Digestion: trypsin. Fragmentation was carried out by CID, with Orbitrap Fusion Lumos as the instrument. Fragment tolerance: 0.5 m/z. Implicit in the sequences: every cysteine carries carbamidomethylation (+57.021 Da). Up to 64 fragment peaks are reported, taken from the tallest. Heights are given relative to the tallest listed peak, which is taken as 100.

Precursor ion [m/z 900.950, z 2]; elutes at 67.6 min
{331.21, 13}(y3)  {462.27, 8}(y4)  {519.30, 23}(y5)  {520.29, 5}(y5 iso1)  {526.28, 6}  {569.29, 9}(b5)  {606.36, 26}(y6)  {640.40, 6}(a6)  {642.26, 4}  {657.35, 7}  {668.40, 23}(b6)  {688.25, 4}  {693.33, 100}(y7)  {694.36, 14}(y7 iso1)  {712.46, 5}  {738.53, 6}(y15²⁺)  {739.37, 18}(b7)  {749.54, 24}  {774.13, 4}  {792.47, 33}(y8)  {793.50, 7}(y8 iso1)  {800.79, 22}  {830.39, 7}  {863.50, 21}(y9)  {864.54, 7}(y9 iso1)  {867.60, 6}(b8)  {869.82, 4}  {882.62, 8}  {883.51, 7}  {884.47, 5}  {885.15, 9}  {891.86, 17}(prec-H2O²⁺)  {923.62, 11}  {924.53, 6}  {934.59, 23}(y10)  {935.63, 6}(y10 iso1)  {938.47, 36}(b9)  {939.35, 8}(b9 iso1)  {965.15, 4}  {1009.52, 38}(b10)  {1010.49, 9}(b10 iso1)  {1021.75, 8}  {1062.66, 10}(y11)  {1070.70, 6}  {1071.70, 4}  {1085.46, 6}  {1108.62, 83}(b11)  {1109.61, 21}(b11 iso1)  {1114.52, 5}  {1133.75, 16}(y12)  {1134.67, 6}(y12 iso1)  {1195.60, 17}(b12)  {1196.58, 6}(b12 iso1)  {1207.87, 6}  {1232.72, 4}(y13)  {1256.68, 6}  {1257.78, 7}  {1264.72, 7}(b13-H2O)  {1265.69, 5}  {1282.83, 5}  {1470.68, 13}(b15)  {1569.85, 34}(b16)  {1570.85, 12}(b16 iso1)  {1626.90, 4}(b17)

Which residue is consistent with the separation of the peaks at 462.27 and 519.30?
A residue mass of 57.02, that of glycine (G), matches the observed gap of 57.03.

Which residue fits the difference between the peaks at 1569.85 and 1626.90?
Observed 57.05, residue mass 57.02, matched to glycine (G).

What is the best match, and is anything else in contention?
[Gln->pyro-Glu]-QITDQVAQAAVSSGMVGR (prob. 0.99)

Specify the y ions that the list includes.
y3, y4, y5, y6, y7, y8, y9, y10, y11, y12, y13 and y15.

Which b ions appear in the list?
b5, b6, b7, b8, b9, b10, b11, b12, b15, b16 and b17.

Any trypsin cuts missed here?
No, none.

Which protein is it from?
Thioredoxin (L860_03990, A0A9X5R3D4), residues 141 to 158.